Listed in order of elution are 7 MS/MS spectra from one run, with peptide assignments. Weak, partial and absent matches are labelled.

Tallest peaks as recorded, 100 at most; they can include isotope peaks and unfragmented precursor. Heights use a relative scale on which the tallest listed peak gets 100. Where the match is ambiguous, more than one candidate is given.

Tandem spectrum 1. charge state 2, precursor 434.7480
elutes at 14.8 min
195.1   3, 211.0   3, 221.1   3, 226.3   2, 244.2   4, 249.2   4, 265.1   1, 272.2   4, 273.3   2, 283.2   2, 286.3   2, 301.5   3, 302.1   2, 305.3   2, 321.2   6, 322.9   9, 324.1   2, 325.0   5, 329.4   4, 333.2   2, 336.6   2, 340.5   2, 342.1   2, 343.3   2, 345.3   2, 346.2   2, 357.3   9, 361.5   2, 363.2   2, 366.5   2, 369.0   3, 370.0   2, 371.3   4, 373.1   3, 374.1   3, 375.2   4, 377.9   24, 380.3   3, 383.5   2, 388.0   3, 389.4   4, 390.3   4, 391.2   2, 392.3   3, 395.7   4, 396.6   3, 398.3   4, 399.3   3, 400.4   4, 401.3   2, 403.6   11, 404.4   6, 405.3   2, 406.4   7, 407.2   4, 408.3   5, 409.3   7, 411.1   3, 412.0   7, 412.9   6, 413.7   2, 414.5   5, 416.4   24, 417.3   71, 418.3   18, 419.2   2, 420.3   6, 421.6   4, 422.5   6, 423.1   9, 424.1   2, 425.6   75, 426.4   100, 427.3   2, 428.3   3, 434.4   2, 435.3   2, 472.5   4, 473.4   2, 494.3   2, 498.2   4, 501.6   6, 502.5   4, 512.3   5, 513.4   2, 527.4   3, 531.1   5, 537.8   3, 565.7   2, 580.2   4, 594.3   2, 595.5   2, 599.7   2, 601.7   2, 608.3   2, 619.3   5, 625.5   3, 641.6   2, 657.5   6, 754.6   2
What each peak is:
* 244.2 = y2+ +PK
* 357.3 = y3+ +L
* 657.5 = y6+ +GKD
* 377.9 = y7++ +P
* 512.3 = b5+
* 625.5 = b6+ +L
* 195.1 = b2-NH3+
* 425.6 = parent-H2O++
* 513.4 = b5+ isotope
Rank 1: NPGKDLPK
Est. probability: 0.60
Other possibilities: something unlisted, 0.40

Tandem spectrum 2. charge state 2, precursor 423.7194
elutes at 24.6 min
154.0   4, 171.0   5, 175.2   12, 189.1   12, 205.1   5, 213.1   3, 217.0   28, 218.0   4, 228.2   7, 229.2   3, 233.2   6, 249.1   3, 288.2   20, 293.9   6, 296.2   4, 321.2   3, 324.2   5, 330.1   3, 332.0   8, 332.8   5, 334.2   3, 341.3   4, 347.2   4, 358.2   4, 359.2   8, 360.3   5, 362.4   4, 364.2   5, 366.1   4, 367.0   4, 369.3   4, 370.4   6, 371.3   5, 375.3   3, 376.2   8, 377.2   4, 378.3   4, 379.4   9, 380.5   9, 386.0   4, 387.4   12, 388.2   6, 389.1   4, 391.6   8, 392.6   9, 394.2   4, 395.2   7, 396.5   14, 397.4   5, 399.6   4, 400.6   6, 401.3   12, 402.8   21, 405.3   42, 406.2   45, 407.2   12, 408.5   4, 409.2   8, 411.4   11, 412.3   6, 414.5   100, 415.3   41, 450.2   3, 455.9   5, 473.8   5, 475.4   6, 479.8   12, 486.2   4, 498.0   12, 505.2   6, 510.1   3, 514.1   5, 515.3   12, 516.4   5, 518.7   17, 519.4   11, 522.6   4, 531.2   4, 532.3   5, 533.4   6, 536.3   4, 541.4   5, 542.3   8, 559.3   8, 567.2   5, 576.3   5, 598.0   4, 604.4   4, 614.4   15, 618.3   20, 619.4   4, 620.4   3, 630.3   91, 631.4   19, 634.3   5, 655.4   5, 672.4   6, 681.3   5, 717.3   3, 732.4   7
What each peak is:
* 175.2 = y1+ +R
* 288.2 = y2+ +L
* 630.3 = y6+
* 717.3 = y7+ +S
* 359.2 = y7++
* 217.0 = b2+ +ES
* 559.3 = b6+
* 672.4 = b7+ +L
* 189.1 = a2+
* 414.5 = parent-H2O++
* 631.4 = y6+ isotope
Rank 1: ESGADVLR
Est. probability: 0.25
Other possibilities: something unlisted, 0.75

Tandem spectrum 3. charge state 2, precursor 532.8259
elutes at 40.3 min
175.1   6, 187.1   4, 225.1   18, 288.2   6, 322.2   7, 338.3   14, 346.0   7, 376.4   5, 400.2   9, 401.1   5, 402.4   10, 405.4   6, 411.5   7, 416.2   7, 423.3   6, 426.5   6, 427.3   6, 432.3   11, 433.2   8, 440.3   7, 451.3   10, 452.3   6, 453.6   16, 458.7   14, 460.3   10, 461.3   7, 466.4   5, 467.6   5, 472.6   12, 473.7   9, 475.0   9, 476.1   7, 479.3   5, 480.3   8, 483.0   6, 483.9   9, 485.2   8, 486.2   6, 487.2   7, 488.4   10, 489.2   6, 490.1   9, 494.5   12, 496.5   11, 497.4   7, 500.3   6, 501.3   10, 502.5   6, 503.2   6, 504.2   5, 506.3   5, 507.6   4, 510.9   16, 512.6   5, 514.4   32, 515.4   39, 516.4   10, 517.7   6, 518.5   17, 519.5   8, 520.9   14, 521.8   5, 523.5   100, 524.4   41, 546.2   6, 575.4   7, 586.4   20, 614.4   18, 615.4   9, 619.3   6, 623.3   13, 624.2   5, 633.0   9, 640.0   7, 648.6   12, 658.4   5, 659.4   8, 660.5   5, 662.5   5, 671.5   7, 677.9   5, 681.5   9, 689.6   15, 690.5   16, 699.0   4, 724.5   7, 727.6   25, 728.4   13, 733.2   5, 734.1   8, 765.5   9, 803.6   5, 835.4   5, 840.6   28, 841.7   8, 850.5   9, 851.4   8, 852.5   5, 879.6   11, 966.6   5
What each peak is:
* 614.4 = y6+
* 727.6 = y7+ +I
* 840.6 = y8+ +I
* 225.1 = b2+ +SH
* 338.3 = b3+ +I
* 451.3 = b4+ +I
* 423.3 = a4+
* 690.5 = a7+
* 523.5 = parent-H2O++
* 615.4 = y6+ isotope
* 728.4 = y7+ isotope
* 841.7 = y8+ isotope
Rank 1: SHIIPLGVTK
Est. probability: 0.70
Other possibilities: something unlisted, 0.30

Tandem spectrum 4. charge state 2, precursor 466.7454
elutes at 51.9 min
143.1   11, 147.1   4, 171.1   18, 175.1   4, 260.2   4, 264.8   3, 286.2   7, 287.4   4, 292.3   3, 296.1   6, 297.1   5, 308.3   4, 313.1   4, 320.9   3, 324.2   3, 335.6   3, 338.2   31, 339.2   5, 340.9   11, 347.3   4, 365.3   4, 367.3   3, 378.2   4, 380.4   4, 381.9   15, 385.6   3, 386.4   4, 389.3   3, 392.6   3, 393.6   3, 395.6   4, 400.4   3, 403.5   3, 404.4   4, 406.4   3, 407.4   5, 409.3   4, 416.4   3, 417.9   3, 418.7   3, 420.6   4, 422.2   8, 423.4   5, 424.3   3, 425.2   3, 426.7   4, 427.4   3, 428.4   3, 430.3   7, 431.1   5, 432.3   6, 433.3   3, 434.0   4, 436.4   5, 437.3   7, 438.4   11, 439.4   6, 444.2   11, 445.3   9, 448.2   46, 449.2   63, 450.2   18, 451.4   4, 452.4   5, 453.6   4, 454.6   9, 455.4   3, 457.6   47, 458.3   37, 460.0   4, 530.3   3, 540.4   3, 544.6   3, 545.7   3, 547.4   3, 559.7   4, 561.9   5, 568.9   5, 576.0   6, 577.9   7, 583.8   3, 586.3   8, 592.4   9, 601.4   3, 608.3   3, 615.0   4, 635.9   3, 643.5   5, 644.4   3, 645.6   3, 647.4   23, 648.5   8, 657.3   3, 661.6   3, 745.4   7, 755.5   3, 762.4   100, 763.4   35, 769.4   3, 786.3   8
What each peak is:
* 147.1 = y1+ +K
* 260.2 = y2+ +I
* 347.3 = y3+ +S
* 647.4 = y5+ +WN
* 762.4 = y6+ +D
* 381.9 = y6++
* 438.4 = y7++ +L
* 171.1 = b2+ +GL
* 286.2 = b3+ +D
* 586.3 = b5+ +WN
* 786.3 = b7+ +SI
* 143.1 = a2+
* 444.2 = y4-NH3+ or a4+
* 457.6 = parent-H2O++
* 648.5 = y5+ isotope
* 763.4 = y6+ isotope
Rank 1: GLDWNSIK
Est. probability: 0.65
Other possibilities: something unlisted, 0.35

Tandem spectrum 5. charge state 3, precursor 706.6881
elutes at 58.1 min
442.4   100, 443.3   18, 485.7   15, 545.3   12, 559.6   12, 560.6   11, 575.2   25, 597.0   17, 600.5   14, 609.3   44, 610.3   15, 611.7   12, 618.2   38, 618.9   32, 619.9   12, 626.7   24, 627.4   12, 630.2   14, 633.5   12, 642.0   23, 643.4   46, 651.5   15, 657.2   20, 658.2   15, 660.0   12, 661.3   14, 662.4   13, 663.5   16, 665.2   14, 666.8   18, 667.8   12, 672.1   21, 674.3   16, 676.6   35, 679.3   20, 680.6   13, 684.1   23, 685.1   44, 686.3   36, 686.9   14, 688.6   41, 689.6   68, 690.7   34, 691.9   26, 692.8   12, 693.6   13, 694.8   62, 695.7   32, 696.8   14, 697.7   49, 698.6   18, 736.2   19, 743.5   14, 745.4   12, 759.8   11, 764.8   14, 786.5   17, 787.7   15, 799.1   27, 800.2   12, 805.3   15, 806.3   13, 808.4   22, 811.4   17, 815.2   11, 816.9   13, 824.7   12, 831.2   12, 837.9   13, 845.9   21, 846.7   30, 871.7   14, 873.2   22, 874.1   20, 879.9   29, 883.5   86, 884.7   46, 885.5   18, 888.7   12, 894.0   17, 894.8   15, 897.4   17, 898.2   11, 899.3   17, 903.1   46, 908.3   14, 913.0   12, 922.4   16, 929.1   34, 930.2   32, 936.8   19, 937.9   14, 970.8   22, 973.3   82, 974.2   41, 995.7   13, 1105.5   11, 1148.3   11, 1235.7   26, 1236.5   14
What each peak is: none
Rank 1: no reliable match

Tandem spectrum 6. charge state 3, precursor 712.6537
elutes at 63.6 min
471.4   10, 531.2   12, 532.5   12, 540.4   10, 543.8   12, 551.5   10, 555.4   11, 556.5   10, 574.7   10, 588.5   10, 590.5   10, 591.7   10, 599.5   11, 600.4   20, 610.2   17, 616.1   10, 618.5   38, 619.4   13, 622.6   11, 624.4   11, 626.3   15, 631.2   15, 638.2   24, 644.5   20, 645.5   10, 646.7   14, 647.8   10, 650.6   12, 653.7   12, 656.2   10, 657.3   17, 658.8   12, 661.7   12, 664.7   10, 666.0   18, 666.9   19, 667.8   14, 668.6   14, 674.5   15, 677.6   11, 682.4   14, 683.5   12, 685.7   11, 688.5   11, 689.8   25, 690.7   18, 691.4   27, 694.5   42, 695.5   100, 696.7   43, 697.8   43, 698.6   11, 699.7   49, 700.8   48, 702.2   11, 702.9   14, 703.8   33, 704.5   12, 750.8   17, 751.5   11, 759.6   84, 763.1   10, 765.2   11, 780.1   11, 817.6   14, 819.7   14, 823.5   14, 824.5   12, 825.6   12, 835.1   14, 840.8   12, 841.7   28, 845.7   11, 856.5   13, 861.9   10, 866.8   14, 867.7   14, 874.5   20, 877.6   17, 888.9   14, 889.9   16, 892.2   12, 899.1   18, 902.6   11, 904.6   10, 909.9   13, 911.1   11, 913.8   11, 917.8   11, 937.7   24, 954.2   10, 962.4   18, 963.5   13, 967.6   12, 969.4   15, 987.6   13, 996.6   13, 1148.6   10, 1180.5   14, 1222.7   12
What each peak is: none
Rank 1: unassigned

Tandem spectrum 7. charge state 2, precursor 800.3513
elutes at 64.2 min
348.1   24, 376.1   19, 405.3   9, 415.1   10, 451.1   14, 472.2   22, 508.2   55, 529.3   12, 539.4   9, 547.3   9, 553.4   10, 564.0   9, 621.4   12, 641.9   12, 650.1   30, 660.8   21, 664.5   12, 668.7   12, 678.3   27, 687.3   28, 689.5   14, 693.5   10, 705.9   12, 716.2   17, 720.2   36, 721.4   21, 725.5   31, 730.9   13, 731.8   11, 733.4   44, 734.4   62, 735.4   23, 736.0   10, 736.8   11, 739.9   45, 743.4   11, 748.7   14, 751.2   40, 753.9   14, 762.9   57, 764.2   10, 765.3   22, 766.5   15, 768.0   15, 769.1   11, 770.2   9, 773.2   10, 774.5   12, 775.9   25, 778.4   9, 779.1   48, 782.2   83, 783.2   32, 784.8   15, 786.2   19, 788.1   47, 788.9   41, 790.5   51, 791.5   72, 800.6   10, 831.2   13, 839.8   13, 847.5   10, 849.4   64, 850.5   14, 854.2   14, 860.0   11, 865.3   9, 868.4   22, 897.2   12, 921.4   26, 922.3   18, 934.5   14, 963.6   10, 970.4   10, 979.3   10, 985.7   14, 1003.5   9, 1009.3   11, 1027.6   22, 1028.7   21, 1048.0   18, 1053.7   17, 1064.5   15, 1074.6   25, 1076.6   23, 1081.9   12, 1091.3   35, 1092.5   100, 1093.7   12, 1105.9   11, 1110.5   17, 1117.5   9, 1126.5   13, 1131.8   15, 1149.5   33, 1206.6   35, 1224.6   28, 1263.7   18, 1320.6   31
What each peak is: none
Rank 1: no reliable match

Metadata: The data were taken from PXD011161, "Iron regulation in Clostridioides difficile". The biological source of the sample is Clostridioides difficile 050-P50-2011. The sample: material: cells (cytoplasmic proteome); genotype: wild type; treatment: low iron; dose: 0.2 µM iron; time: exponential growth phase; medium: Clostridium difficile minimal medium (CDMM). Digest: trypsin. The measurements used LTQ Orbitrap Elite as the mass spectrometer and CID for fragmentation. Fragment tolerance: 0.5 m/z.